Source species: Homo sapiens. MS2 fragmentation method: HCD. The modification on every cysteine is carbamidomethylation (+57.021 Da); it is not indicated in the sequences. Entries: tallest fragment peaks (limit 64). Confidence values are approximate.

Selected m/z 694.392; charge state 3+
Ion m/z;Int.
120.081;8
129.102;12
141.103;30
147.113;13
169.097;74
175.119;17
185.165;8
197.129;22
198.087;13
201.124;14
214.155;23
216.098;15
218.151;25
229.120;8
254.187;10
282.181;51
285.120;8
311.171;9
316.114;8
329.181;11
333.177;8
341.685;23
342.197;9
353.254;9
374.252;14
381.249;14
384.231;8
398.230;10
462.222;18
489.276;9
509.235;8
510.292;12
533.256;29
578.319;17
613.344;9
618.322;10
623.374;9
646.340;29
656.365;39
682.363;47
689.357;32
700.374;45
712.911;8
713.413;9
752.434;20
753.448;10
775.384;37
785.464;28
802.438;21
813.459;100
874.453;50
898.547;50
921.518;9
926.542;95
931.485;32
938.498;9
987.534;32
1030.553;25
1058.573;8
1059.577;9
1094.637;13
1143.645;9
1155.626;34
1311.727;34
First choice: RQLSQSLLPAIVELAEDAK
ID confidence: 99%
Runners-up: none
Mods: none | Explained intensity: 70% | Cleavages seen: 14 of 18 | Precursor neutral mass: 2080.154 Da | Residues whose order the peaks leave open: R1-Q5
Labelled peaks: 129.10 (y1-H2O); 141.10 (int. PA-CO); 147.11 (y1); 169.10 (int. PA); 198.09 (int. SQ-H2O); 201.12 (y2-NH3); 216.10 (int. SQ); 218.15 (y2); 229.12 (int. VE); 282.18 (int. LPA); 311.17 (int. QLS-H2O); 316.11 (int. AED); 329.18 (int. QLS); 333.18 (y3); 341.69 (b6-H2O^2); 381.25 (int. PAIV); 398.23 (b7-H2O^2); 462.22 (y4); 510.29 (int. PAIVE); 533.26 (y5); 578.32 (y11^2); 613.34 (b5); 623.37 (int. PAIVEL); 646.34 (y6); 682.36 (b6-H2O); 700.37 (b6); 775.38 (y7); 785.46 (a7); 813.46 (b7); 874.45 (y8); 898.55 (a8); 926.54 (b8); 987.53 (y9); 1058.57 (y10); 1059.58 (y10 isotope); 1094.64 (b10); 1155.63 (y11)